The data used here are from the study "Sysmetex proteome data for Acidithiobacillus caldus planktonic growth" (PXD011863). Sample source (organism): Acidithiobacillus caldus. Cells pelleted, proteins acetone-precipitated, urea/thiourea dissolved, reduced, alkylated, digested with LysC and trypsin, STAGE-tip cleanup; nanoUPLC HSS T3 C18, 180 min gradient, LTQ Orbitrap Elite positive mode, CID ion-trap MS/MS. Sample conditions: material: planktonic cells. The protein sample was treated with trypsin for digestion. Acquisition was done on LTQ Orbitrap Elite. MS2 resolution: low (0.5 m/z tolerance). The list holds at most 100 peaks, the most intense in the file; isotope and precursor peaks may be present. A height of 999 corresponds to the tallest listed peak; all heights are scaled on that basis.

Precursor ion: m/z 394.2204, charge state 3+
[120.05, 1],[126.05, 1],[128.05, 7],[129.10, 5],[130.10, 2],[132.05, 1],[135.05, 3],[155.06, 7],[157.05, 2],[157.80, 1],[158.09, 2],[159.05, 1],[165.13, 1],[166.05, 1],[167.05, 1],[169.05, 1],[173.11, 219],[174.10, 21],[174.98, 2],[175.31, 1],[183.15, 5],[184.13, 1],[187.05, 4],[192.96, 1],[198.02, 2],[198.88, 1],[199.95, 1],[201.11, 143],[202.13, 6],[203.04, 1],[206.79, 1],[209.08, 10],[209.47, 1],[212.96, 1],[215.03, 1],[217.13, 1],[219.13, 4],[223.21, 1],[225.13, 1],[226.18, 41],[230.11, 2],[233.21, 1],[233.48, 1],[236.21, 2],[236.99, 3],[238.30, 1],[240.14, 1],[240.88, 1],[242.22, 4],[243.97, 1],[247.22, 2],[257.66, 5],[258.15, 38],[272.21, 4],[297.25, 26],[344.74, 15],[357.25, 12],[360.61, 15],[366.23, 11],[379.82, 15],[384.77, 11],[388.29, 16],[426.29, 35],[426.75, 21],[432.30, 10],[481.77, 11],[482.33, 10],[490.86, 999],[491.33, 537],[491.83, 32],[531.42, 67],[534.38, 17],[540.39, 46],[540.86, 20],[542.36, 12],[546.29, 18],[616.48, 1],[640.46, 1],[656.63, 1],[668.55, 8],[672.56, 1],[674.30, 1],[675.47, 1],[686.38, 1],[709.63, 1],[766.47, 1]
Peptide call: TVEYFRIPR
Probability: 99%
Molecular formula: C55H85N15O14; Matched intensity: 49%; Bonds covered: 4 of 8; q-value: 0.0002; Protein: dCTP deaminase (dcd, A0A1E7YNZ2); Order not shown by the fragments: Y4-F5, R6-R9
Fragment matches:
540.86 y4
426.29 y6^2
490.86 y7^2
540.39 y8^2
201.11 b2